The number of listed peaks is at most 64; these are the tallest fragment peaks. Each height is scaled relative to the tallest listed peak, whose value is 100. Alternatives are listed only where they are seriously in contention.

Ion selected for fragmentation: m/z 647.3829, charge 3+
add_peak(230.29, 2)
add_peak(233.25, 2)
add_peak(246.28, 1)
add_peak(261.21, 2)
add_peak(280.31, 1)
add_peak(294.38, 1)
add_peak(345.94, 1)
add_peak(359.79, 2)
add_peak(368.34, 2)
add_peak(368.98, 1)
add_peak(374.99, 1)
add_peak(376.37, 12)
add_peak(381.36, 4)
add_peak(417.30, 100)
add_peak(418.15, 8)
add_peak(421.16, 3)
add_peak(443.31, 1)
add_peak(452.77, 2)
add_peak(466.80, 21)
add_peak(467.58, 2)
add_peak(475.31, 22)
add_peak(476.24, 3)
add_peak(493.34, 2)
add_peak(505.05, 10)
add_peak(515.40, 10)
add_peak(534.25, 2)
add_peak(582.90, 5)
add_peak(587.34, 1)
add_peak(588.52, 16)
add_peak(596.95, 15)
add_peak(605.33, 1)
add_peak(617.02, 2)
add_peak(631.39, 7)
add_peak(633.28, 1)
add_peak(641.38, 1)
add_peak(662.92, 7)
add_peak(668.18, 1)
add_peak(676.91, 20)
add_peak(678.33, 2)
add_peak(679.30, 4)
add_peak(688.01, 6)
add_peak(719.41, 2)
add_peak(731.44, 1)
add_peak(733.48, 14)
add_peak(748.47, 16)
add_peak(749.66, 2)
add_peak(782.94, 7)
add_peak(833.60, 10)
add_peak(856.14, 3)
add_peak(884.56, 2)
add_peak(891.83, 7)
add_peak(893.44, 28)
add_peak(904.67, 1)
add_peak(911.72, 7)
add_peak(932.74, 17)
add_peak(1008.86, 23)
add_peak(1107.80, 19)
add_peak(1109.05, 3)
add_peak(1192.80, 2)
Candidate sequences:
#1 (tmt)-K(tmt)MDVPYC(cam)IVK(tmt) (confidence 99%)
Formula: C80[13C]12H153N16[15N]3O21S2; Calculated monoisotopic mass: 1939.1243 Da; Precursor mass error: +1.3 ppm; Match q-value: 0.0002; Protein's organism: Paratrimastix pyriformis; Neutral mass: 1939.127 Da
Peak labels:
add_peak(230.29, 2) (n/a)
add_peak(233.25, 2) (n/a)
add_peak(246.28, 1) (n/a)
add_peak(261.21, 2) (n/a)
add_peak(280.31, 1) (n/a)
add_peak(294.38, 1) (n/a)
add_peak(345.94, 1) (n/a)
add_peak(359.79, 2) (n/a)
add_peak(368.34, 2) (n/a)
add_peak(368.98, 1) (n/a)
add_peak(374.99, 1) (n/a)
add_peak(376.37, 12) (y(1))
add_peak(381.36, 4) (n/a)
add_peak(417.30, 100) (b(3)²⁺)
add_peak(418.15, 8) (n/a)
add_peak(421.16, 3) (n/a)
add_peak(443.31, 1) (n/a)
add_peak(452.77, 2) (n/a)
add_peak(466.80, 21) (b(4)²⁺)
add_peak(467.58, 2) (n/a)
add_peak(475.31, 22) (y(2))
add_peak(476.24, 3) (y(2) M+1)
add_peak(493.34, 2) (n/a)
add_peak(505.05, 10) (y(6)²⁺)
add_peak(515.40, 10) (b(5)²⁺)
add_peak(534.25, 2) (n/a)
add_peak(582.90, 5) (n/a)
add_peak(587.34, 1) (n/a)
add_peak(588.52, 16) (y(3))
add_peak(596.95, 15) (b(6)²⁺)
add_peak(605.33, 1) (n/a)
add_peak(617.02, 2) (n/a)
add_peak(631.39, 7) (n/a)
add_peak(633.28, 1) (n/a)
add_peak(641.38, 1) (n/a)
add_peak(662.92, 7) (n/a)
add_peak(668.18, 1) (n/a)
add_peak(676.91, 20) (b(7)²⁺)
add_peak(678.33, 2) (n/a)
add_peak(679.30, 4) (n/a)
add_peak(688.01, 6) (n/a)
add_peak(719.41, 2) (n/a)
add_peak(731.44, 1) (n/a)
add_peak(733.48, 14) (b(8)²⁺)
add_peak(748.47, 16) (y(4))
add_peak(749.66, 2) (y(4) M+1)
add_peak(782.94, 7) (b(9)²⁺)
add_peak(833.60, 10) (b(3))
add_peak(856.14, 3) (n/a)
add_peak(884.56, 2) (n/a)
add_peak(891.83, 7) (n/a)
add_peak(893.44, 28) (n/a)
add_peak(904.67, 1) (n/a)
add_peak(911.72, 7) (y(5))
add_peak(932.74, 17) (b(4))
add_peak(1008.86, 23) (y(6))
add_peak(1107.80, 19) (y(7))
add_peak(1109.05, 3) (n/a)
add_peak(1192.80, 2) (n/a)

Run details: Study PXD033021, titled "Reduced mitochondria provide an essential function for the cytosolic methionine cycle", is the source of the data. The sample was prepared from Paratrimastix pyriformis. Sample details: material: cells; tmt channels: differential centrifugation subcellular fractions (LOPIT). Proteolysis was carried out with trypsin. How were the spectra acquired? On Orbitrap Fusion, using CID. MS2 resolution: low (0.5 m/z tolerance).